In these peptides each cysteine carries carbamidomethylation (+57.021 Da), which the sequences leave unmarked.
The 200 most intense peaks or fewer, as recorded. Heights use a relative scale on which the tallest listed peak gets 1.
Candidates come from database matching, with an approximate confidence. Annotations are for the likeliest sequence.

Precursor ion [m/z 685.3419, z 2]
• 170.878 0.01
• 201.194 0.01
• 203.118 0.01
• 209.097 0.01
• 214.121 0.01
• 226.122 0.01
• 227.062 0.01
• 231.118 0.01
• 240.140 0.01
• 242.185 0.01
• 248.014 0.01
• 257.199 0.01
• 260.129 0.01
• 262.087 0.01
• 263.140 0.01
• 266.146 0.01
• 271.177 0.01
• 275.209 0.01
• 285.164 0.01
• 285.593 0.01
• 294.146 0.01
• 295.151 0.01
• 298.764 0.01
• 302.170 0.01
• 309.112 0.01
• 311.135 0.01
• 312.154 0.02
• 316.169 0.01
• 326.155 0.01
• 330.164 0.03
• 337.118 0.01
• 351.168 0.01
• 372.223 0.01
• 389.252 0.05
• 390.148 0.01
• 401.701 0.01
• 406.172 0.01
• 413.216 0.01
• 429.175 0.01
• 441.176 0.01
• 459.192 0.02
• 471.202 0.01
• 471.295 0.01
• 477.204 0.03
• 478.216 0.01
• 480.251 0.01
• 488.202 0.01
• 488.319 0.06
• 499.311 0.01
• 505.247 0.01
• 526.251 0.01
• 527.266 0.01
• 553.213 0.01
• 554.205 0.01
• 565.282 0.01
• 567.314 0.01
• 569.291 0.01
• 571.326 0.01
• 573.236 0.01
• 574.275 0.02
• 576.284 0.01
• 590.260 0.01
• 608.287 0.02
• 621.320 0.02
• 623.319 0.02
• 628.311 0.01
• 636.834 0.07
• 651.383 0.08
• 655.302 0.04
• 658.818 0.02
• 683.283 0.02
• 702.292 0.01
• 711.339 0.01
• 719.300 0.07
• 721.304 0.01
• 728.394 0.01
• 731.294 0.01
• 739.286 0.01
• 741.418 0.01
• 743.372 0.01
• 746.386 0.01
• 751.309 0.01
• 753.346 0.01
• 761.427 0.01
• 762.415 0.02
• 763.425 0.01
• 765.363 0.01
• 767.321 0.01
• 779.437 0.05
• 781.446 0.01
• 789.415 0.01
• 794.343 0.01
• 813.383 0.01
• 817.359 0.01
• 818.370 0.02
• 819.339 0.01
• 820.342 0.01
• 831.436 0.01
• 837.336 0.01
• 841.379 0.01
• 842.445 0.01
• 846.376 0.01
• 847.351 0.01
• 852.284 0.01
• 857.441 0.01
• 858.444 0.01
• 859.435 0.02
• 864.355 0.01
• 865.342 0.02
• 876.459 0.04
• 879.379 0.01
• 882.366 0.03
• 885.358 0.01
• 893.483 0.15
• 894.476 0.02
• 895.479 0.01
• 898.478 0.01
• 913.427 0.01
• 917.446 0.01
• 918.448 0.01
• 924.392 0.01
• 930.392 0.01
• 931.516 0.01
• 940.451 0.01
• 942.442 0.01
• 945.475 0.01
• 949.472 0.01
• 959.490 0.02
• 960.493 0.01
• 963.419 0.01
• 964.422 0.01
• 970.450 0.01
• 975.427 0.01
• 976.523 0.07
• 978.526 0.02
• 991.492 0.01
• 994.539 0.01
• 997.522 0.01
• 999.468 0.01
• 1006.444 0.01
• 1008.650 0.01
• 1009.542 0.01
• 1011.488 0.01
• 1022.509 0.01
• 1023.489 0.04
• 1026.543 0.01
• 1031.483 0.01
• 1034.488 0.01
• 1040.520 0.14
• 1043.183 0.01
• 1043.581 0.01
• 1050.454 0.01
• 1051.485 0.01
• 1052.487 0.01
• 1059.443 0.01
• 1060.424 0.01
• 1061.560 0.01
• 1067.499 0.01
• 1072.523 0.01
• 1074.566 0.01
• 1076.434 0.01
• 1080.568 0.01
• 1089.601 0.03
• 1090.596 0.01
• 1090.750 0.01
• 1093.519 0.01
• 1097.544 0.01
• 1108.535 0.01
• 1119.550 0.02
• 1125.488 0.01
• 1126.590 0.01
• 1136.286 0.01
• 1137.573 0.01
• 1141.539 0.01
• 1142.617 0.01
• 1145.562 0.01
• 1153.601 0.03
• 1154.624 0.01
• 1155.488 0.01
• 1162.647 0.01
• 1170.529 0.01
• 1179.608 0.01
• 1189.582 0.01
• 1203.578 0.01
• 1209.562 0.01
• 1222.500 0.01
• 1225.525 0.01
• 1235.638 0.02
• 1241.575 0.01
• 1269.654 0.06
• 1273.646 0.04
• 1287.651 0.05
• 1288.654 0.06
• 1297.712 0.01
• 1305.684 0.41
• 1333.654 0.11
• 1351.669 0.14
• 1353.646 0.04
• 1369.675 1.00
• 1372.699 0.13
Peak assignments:
y2 +KK 275.209
y3 +N 389.252
y4 +V 488.319
y5 +Y 651.383
y6 +Q 779.437
y7 +N 893.483
y8 +M[Oxidation] 1040.520
y9 +L 1153.601
b3 +[Formyl]-TSL 330.164
b4 +M[Oxidation] 477.204
b6 +NQ 719.300
b7 +Y 882.366
y2-H2O 257.199
y3-NH3 372.223
y4-NH3 471.295
y6-NH3 762.415
y7-NH3 876.459
y8-CH4SO 976.523
y8-NH3 1023.489
y9-CH4SO 1089.601
b3-H2O 312.154
b4-H2O 459.192
b5-H2O 573.236
b6-CH4SO 655.302
b7-CH4SO 818.370
b7-H2O 864.355
b7-NH3 865.342
b8-H2O 963.419
b9-CH4SO 1031.483
a3 302.170
prec 1369.675
internal NQY 406.172
y6-NH3 isotope 763.425
b8-H2O isotope 964.422
y9-CH4SO isotope 1090.596
Candidate sequences:
* [Formyl]-TSLM[Oxidation]NQYVNKK (80%)

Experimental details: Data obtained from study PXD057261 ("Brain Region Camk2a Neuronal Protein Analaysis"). Species of origin: Mus musculus. Camk2a+ excitatory neurons in mice were labelled in vivo with a cell-type-specific BONCAT tool (mutant PheRS expressed under Camk2a-Cre), brain regions were dissected, and labelled nascent proteins were enriched and analysed by LC-MS. These runs compare cortex from a BONCAT transgenic mouse with a wild-type background control to identify labelled neuronal proteins. Experimental condition: extract: BONCAT-labelled protein enrichment (DBCO beads). Cleaved with trypsin. Mass spectrometer used: timsTOF Pro.